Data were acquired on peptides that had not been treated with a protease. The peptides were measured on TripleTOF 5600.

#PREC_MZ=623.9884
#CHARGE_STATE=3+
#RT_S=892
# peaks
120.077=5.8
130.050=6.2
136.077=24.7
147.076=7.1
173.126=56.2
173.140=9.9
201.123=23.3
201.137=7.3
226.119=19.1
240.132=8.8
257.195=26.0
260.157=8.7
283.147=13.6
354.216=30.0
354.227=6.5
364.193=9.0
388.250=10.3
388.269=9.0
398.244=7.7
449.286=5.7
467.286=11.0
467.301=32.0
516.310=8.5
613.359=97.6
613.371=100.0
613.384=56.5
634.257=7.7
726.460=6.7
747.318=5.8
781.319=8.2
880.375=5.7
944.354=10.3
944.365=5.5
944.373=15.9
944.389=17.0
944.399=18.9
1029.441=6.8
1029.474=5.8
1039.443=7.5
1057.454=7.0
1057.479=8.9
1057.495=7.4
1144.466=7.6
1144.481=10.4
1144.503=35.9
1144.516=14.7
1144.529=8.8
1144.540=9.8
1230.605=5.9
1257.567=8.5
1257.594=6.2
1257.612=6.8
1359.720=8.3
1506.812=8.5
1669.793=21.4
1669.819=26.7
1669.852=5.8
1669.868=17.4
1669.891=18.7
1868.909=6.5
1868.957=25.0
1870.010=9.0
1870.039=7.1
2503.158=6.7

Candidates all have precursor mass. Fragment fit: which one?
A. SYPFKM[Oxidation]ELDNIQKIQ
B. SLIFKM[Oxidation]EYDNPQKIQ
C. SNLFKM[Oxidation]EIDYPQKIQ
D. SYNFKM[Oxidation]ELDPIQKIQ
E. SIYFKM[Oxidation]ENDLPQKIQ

It's E: SIYFKM[Oxidation]ENDLPQKIQ.

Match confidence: very high
Annotation: 130.050 y1-NH3; 136.077 imm Y; 147.076 y1; 173.126 a2; 201.123 b2; 260.157 y2; 354.216 PQK internal; 364.193 b3; 388.250 y3; 467.301 LPQK internal; 516.310 y4; 613.371 y5; 726.460 y6; 1029.474 b8; 1144.503 b9; 1257.594 b10; 1359.720 y11; 1669.819 y13